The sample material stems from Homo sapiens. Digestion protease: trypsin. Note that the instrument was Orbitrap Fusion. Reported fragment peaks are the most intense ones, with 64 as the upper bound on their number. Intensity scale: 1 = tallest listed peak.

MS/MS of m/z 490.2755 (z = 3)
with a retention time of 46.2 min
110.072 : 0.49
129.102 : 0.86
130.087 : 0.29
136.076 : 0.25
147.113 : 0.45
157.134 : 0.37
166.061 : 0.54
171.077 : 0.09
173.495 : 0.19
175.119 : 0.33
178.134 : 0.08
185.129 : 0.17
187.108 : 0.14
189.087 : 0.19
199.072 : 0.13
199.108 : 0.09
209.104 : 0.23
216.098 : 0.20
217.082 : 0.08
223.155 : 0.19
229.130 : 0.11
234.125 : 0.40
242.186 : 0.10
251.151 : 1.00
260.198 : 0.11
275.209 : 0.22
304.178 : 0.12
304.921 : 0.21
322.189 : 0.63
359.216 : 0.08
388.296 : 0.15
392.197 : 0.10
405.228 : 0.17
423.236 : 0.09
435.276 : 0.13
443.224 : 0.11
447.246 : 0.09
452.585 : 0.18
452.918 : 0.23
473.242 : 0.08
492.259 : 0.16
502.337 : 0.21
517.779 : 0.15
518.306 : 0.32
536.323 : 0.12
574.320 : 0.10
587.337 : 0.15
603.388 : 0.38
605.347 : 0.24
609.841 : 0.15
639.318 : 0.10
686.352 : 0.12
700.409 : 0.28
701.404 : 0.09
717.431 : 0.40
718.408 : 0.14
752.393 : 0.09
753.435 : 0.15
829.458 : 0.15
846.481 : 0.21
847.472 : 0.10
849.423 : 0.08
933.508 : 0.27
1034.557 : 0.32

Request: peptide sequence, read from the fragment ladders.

The 3+ precursor at m/z 490.2755 corresponds to a neutral mass of 1467.805 Da.

For the y series, read from the C-terminus and start from water plus a proton (19.018):
y1 147.113: +128.095 = K
y2 275.209: +128.096 = K
y3 388.296: +113.087 = L/I
y4 502.337: +114.041 = N
y5 603.388: +101.051 = T
y6 717.431: +114.043 = N
y7 846.481: +129.050 = E
y8 933.508: +87.027 = S
y9 1034.557: +101.049 = T
From the last y ion up to MH+: 434.25 = an open gap

b ions in order from the N-terminus, measured from a proton (1.007):
b2 251.151: +250.144 = a gap (could be H + L/I, in either order)
b3 322.189: +71.038 = A
b4 435.276: +113.087 = L/I
b5 536.323: +101.047 = T
b7 752.393: +216.070 = a gap (could be D + T, or E + S, in either order)

Partial sequence: [250.144 Da]ALTSENTNLKK. I and L are not distinguished.

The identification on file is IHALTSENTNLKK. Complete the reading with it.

IH weighs 250.143, for the gap of 250.144.
The peptide's calculated mass is 1467.805 Da.

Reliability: near certain
Interpreted peaks:
* 110.072 = imm. H
* 129.102 = y1-H2O
* 130.087 = y1-NH3
* 147.113 = y1
* 157.134 = internal AL-CO
* 171.077 = internal TS-H2O
* 185.129 = internal AL
* 189.087 = internal TS
* 199.072 = internal SE-H2O
* 209.104 = internal HA
* 216.098 = internal NT
* 217.082 = internal SE
* 223.155 = a2
* 242.186 = internal LK
* 251.151 = b2
* 275.209 = y2
* 304.178 = b3-H2O
* 322.189 = b3
* 359.216 = y6 2+
* 388.296 = y3
* 423.236 = internal HALT
* 435.276 = b4
* 443.224 = internal NTNL
* 452.585 = y12 3+
* 452.918 = y12 3+ M+1
* 502.337 = y4
* 517.779 = y9 2+
* 518.306 = b5-H2O
* 536.323 = b5
* 574.320 = y10 2+
* 603.388 = y5
* 605.347 = b6-H2O
* 609.841 = y11 2+
* 700.409 = y6-NH3
* 717.431 = y6
* 752.393 = b7
* 829.458 = y7-NH3
* 846.481 = y7
* 849.423 = b8-NH3
* 933.508 = y8
* 1034.557 = y9